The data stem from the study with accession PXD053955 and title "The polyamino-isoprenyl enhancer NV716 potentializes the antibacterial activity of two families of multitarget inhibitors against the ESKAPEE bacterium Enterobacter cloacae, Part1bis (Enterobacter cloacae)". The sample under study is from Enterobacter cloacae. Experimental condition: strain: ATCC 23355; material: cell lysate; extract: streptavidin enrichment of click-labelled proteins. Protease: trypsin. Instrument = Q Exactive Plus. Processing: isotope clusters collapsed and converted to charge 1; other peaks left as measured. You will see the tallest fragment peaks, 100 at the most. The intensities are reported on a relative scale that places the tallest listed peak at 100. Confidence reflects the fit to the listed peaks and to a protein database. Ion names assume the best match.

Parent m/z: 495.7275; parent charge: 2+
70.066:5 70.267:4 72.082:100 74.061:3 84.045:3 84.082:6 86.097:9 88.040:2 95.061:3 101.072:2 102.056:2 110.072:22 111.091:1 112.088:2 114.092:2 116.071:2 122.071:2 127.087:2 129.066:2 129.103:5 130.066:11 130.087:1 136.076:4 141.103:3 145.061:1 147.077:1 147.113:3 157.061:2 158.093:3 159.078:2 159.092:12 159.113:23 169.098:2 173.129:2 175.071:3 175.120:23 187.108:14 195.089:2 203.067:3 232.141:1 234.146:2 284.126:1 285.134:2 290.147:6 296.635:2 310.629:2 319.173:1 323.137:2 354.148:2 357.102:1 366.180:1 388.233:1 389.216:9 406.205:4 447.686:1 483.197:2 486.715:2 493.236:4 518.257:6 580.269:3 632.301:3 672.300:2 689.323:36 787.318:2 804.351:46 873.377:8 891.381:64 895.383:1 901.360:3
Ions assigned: 72.08 (Imm-V), 84.05 (Imm-E-H2O), 88.04 (Imm-D), 102.06 (Imm-E), 112.09 (Imm-R-NH3), 158.09 (y1-NH3), 159.11 (a2), 169.10 (b2-H2O), 175.07 (internal SD-CO), 175.12 (y1), 187.11 (b2), 203.07 (internal SD), 284.13 (b3-H2O), 290.15 (y2), 389.22 (y3), 518.26 (y4), 632.30 (y5), 672.30 (y6-NH3), 689.32 (y6), 787.32 (y7-NH3), 804.35 (y7), 873.38 (y8-H2O), 891.38 (y8)
Proposed peptide: VSDGNEVDR - 0.99
Mods: none; Formula: C38H63N13O18; Explained intensity: 70%; Cleavages seen: 8 of 8; Residues the ladder does not order: none